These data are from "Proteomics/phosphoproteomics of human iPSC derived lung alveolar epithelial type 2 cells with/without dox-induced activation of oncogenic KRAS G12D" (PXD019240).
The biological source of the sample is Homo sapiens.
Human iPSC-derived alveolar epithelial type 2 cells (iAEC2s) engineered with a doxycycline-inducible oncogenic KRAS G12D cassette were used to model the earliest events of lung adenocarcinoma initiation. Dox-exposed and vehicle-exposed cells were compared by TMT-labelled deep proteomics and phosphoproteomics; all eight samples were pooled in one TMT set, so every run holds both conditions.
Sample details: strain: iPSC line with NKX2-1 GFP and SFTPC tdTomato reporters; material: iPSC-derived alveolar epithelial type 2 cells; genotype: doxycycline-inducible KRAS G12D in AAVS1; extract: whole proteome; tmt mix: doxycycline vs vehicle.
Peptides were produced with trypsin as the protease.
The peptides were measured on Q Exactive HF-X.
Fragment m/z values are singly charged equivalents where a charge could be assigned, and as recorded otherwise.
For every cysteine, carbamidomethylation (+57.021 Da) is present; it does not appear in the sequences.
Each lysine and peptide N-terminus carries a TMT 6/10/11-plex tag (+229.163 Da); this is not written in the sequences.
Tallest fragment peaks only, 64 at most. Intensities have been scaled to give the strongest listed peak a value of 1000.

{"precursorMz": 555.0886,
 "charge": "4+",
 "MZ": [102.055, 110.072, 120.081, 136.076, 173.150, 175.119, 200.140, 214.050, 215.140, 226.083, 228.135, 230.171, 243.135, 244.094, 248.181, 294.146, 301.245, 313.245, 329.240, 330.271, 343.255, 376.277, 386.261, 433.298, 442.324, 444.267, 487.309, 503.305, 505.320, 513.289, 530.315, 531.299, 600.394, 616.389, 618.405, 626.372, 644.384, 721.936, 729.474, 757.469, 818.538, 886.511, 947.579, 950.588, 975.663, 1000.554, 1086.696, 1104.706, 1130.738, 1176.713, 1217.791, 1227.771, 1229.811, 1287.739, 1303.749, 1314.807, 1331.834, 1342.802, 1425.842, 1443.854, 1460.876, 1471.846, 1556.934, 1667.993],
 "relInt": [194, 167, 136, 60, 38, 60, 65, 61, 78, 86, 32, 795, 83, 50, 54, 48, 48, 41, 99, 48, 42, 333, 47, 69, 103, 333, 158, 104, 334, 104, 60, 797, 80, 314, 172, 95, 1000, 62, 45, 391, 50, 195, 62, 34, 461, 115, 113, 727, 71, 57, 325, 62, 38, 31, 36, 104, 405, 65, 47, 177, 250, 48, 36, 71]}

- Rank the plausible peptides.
  VDSLLENLEKIEK
P(correct): 0.99

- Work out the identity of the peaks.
  644.384 b4, 531.299 b3, 230.171 intact tag, 1104.706 y5, 975.663 y4, 1331.834 y7, 757.469 b5, 505.320 y2, 376.277 y1, 444.267 b2, 1217.791 y6, 616.389 a4, 1460.876 y8, 886.511 b6, 102.055 imm E, 1443.854 y8-NH3, 618.405 y3, 487.309 y2-H2O, 1000.554 b7, 1086.696 y5-H2O, 503.305 a3, 513.289 b3-H2O, 1314.807 y7-NH3, 329.240 b1, 626.372 b4-H2O, 226.083 int(EN-H2O), 243.135 int(LE), 600.394 y3-H2O, 215.140 int(LE-CO), 200.140 int(NL-CO), 721.936 y8-H2O++, 244.094 int(EN), 301.245 a1, 729.474 a5, 1556.934 y9-NH3, 228.135 int(NL)

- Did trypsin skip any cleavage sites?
  The sequence shows 1: after K10.

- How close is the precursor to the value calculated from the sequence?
  The deviation from the calculated m/z of 555.0882 is +0.7 ppm.

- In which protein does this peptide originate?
  Heterogeneous nuclear ribonucleoprotein C-like 1 (HNRNPCL1, O60812), residues 194 to 206 (not unique: other genes encoding it, 3).

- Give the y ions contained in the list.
  y1, y2, y3, y4, y5, y6, y7 and y8.